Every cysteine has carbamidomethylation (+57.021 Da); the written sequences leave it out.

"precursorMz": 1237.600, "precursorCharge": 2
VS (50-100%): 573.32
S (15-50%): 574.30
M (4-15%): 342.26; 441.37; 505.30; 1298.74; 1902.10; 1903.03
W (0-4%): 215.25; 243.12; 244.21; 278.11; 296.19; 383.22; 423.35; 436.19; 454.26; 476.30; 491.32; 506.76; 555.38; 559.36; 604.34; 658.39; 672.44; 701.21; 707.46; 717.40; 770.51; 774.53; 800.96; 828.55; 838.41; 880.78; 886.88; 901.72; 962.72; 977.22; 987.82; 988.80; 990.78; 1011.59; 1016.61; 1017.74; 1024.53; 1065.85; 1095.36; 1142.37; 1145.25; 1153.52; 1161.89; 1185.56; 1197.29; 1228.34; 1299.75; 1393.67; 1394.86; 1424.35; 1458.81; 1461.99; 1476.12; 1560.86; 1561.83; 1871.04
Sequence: ELVVYPADEPMRESWVPPTSAT
Match confidence: almost certain, 99%
Modifications: none | Formula: C111H168N26O36S | Matched intensity: 60% | Bonds covered: 9 of 21 | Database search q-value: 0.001 | Observed mass: 2473.185 Da | Cleavage: one end was not made by the enzyme | Order taken from the database: E1-L2, P6-E9, P10-W15, P18-T19, S20-T22
Peak labels: a2+ (215.25), b2+ (243.12), y3+ (278.11), b3+ (342.26), b4-H2O+ (423.35), b4+ (441.37), y5+ (476.30), y6-H2O+ (555.38), y6+ (573.32), y6+ isotope (574.30), b5+ (604.34), y7+ (672.44), b9+ (1016.61), y13+ (1458.81), y17+ (1871.04), b16+ (1902.10), b16+ isotope (1903.03)

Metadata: Sample organism: Arabidopsis thaliana. Digested with trypsin. Measured on Orbitrap Fusion. Fragment tolerance: 0.5 m/z.